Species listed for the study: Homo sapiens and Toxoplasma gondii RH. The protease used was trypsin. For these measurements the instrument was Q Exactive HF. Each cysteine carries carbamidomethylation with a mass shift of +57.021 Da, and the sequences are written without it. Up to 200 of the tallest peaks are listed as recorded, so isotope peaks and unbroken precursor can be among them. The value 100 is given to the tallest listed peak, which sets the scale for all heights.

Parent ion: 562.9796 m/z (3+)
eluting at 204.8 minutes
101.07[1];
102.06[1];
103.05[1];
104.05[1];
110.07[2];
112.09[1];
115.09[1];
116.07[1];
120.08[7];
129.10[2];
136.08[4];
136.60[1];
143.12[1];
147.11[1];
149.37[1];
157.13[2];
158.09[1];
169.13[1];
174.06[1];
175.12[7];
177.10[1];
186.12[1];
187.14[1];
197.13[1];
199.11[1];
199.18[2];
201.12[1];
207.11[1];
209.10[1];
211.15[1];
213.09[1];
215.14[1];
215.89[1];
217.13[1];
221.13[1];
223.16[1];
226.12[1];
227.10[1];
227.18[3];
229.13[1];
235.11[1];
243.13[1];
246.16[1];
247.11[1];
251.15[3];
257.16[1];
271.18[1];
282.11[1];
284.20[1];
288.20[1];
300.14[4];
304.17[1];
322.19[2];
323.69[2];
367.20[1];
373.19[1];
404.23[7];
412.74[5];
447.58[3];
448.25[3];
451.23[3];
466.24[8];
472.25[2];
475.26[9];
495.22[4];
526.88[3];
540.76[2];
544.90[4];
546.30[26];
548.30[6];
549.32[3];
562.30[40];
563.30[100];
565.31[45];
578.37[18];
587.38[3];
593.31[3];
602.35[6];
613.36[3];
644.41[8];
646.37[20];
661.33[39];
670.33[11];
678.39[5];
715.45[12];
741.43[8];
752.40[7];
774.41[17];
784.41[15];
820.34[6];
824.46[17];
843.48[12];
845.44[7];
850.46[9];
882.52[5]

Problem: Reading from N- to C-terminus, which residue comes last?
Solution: Arginine (R)

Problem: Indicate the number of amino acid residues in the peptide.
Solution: A total of 16 residues.

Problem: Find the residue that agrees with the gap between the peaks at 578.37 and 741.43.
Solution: gap=163.06; residue=tyrosine (Y); residue mass=163.06

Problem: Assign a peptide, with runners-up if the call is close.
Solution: HLTLLYTALDAASAAR (prob. 99%)

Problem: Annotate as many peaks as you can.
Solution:
| m/z | ion |
|---|---|
| 110.07 | imm. H |
| 112.09 | imm. R-NH3 |
| 136.08 | imm. Y |
| 158.09 | y1-NH3+ |
| 175.12 | y1+ |
| 187.14 | int LT-CO |
| 197.13 | int LT-H2O |
| 199.18 | int LL-CO |
| 215.14 | int LT |
| 223.16 | a2+ |
| 227.18 | int LL |
| 229.13 | y2-NH3+ |
| 246.16 | y2+ |
| 251.15 | b2+ |
| 404.23 | y4+ |
| 412.74 | b7-H2O++ |
| 448.25 | b8-H2O++ |
| 475.26 | y5+ |
| 546.30 | y6+ |
| 578.37 | b5+ |
| 661.33 | y7+ |
| 741.43 | b6+ |
| 774.41 | y8+ |
| 824.46 | b7-H2O+ |
| 845.44 | y9+ |

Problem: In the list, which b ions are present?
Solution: b2, b5 and b6.